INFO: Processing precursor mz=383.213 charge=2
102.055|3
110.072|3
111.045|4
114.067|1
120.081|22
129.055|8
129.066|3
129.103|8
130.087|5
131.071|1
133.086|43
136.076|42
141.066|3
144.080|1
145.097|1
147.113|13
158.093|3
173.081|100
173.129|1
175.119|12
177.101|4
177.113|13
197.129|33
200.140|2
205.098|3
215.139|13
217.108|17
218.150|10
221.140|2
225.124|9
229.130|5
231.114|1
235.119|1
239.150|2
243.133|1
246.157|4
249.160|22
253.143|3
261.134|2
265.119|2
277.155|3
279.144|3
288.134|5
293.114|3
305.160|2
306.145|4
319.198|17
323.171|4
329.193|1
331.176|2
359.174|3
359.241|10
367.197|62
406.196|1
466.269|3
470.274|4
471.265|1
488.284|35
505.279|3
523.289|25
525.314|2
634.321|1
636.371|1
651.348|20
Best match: ELGFTAK
P(correct): 0.99
Other contenders: none in contention
Mods: none
Chemical formula: C35H56N8O11
Calculated mass: 764.4069 Da
Matched intensity: 21%
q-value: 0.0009
Precursor neutral mass: 764.411 Da
Cleavage: one end was not made by the enzyme
Order taken from the database: none
Peak identities:
102.055|3 (a_1)
110.072|3 (?)
111.045|4 (?)
114.067|1 (?)
120.081|22 (immonium F)
129.055|8 (?)
129.066|3 (?)
129.103|8 (y_1-18)
130.087|5 (y_1-17)
131.071|1 (?)
133.086|43 (?)
136.076|42 (?)
141.066|3 (?)
144.080|1 (?)
145.097|1 (?)
147.113|13 (y_1)
158.093|3 (?)
173.081|100 (?)
173.129|1 (?)
175.119|12 (?)
177.101|4 (?)
177.113|13 (?)
197.129|33 (?)
200.140|2 (y_2-18)
205.098|3 (?)
215.139|13 (a_2)
217.108|17 (?)
218.150|10 (y_2)
221.140|2 (?)
225.124|9 (b_2-18)
229.130|5 (?)
231.114|1 (?)
235.119|1 (?)
239.150|2 (?)
243.133|1 (b_2)
246.157|4 (?)
249.160|22 (?)
253.143|3 (y_5-18^2+)
261.134|2 (?)
265.119|2 (?)
277.155|3 (?)
279.144|3 (?)
288.134|5 (?)
293.114|3 (?)
305.160|2 (?)
306.145|4 (?)
319.198|17 (y_3)
323.171|4 (?)
329.193|1 (?)
331.176|2 (?)
359.174|3 (?)
359.241|10 (?)
367.197|62 (?)
406.196|1 (?)
466.269|3 (y_4)
470.274|4 (?)
471.265|1 (?)
488.284|35 (?)
505.279|3 (y_5-18)
523.289|25 (y_5)
525.314|2 (?)
634.321|1 (?)
636.371|1 (y_6)
651.348|20 (?)

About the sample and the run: The enzyme used for digestion was trypsin. MS/MS on Q Exactive, fragmentation by HCD.